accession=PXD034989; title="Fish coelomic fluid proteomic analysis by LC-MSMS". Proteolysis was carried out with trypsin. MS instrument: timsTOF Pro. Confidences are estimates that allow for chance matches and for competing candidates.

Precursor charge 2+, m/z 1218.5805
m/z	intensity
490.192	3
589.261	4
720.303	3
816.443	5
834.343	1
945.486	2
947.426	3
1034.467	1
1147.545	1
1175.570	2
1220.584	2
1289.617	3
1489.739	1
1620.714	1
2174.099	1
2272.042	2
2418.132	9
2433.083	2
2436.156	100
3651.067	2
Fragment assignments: 2436.156 is precursor | 816.443 is y7 | 589.261 is b5 | 720.303 is b6 | 947.426 is b9 | 490.192 is b4 | 1289.617 is y11 | 1175.570 is y10 | 945.486 is y8 | 2272.042 is b21-H2O | 2174.099 is y20 | 1620.714 is b15 | 1489.739 is y13 | 1034.467 is b10 | 1147.545 is b11 | 834.343 is b8
Possible sequences:
#1 DM(+15.99)QVVMGGLSLNTEEPTEQTIK (0.99)
Calculated mass: 2435.1560 Da | Bonds covered: 11 of 21 | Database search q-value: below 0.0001 | Source protein: trypsin (habp2, A0A8D0D7H9) | Residues whose order the peaks leave open: D1-M2, Q3-V4, T13-E14, P16-K22